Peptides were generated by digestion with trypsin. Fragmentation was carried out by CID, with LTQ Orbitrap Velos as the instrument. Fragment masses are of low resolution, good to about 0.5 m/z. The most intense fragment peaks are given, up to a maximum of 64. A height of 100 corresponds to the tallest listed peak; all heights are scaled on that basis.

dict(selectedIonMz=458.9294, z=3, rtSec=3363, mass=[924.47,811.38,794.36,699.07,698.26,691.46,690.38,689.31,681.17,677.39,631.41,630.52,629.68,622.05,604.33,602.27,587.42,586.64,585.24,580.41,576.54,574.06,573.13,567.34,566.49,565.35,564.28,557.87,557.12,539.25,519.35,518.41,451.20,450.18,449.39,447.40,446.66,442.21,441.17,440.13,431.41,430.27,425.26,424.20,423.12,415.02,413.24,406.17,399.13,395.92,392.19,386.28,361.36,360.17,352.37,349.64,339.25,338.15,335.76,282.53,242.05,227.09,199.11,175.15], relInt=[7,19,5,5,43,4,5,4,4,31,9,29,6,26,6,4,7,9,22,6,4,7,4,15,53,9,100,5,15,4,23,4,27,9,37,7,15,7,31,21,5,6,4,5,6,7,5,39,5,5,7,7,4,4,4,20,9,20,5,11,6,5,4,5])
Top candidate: VENNQLIILYR
Posterior probability: 0.99
Could also be: none
Chemical formula: C62H103N17O18
Theoretical neutral mass: 1373.7667 Da
Bond coverage: 6 of 10
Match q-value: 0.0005
Peak assignments:
564.28 y4
698.26 b6
406.17 b7(2+)
677.39 y5
451.20 y3
519.35 b9(2+)
585.24 b5
440.13 b4-NH3
349.64 b6(2+)
338.15 y2
811.38 b7
565.35 y4 iso1
924.47 b8
794.36 b7-NH3
699.07 b6 iso1
175.15 y1
395.92 y6(2+)